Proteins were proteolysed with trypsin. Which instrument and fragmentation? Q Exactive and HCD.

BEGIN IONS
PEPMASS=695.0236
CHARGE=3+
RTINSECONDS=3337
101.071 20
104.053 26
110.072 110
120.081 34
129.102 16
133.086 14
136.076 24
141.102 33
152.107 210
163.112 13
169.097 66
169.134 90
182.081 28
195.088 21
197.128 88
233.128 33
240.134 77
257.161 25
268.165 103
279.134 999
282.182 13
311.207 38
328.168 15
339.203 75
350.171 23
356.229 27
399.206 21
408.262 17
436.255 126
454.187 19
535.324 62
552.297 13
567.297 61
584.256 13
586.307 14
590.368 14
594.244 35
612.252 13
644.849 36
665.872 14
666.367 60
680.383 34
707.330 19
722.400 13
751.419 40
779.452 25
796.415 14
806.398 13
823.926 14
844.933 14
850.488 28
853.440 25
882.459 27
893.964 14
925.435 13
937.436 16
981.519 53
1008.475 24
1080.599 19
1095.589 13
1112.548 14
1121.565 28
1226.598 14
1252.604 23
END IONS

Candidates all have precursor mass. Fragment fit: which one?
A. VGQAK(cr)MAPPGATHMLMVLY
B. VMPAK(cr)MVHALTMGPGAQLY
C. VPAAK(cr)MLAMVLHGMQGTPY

(C)
Matched b and y fragment ions: 1 for A, 5 for B and 13 for C.

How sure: 0.90
Labelled peaks: 101.071 immonium Q | 104.053 immonium M | 110.072 immonium H | 136.076 immonium Y | 141.102 int. PA-CO | 169.097 int. PA | 169.134 a2 | 182.081 y1 | 195.088 int. HG | 197.128 b2 | 240.134 int. PAA | 268.165 b3 | 279.134 y2 | 311.207 a4 | 328.168 int. K(cr)M | 339.203 b4 | 399.206 int. AK(cr)M | 436.255 int. PAAK(cr) | 454.187 int. HGMQ | 535.324 b5 | 567.297 int. PAAK(cr)M | 665.872 b12^2+ | 666.367 b6 | 680.383 int. PAAK(cr)ML | 779.452 b7 | 823.926 b15^2+ | 850.488 b8 | 893.964 b17-H2O^2+ | 981.519 b9 | 1080.599 b10